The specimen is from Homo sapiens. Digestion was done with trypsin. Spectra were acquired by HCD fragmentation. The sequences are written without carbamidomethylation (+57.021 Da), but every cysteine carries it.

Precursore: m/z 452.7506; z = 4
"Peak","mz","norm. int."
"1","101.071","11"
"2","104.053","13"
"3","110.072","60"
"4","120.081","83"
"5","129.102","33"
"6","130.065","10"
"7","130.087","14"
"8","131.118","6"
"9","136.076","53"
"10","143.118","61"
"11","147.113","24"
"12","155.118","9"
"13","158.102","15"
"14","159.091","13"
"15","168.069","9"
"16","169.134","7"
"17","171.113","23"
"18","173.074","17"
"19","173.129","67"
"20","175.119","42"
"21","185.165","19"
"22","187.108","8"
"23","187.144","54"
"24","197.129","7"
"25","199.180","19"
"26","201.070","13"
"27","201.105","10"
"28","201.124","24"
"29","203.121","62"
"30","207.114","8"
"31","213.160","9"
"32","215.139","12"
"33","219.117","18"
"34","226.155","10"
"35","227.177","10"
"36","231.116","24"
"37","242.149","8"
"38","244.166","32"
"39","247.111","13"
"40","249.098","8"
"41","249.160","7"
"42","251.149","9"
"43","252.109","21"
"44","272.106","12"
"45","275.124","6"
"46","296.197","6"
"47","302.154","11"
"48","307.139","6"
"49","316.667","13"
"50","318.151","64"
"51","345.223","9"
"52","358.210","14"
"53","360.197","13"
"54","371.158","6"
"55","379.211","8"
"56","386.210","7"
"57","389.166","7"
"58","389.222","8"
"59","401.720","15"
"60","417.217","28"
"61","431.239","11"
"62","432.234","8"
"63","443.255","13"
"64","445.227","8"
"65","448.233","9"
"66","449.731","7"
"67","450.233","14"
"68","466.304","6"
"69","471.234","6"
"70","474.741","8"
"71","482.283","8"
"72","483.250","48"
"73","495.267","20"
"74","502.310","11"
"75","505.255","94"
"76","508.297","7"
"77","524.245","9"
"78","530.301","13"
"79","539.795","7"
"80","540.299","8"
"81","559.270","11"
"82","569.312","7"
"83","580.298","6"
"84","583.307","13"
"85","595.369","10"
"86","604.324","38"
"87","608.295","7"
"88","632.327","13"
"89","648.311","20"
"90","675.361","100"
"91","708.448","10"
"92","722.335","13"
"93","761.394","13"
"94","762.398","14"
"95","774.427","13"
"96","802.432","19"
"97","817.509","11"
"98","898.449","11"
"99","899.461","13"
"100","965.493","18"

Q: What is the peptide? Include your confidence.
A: GIM(ox)VLLSIYGLHHNPK
How sure: 90%
Lower-ranked matches: none in contention

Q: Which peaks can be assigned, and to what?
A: 104.053 [immonium M] | 110.072 [immonium H] | 129.102 [y1-H2O] | 130.087 [y1-NH3] | 136.076 [immonium Y] | 143.118 [a2] | 147.113 [y1] | 171.113 [b2] | 226.155 [y2-H2O] | 244.166 [y2] | 316.667 [y5^2] | 318.151 [b3] | 358.210 [y3] | 360.197 [y9^3] | 389.166 [int(HHN)] | 389.222 [a4] | 401.720 [y7^2] | 417.217 [b4] | 466.304 [b5-CH4SO] | 471.234 [int(YGLH)] | 474.741 [y8-NH3^2] | 483.250 [y8^2] | 495.267 [y4] | 530.301 [b5] | 539.795 [y9^2] | 540.299 [y9^2 iso1] | 583.307 [y10^2] | 632.327 [y5] | 802.432 [y7] | 965.493 [y8]
Probable second peptide in the scan: TILQHLSEAWR (3+, m/z 451.91): 175.119 [y1] | 215.139 [b2] | 432.234 [y3] | 648.311 [y5] | 761.394 [y6] | 898.449 [y7]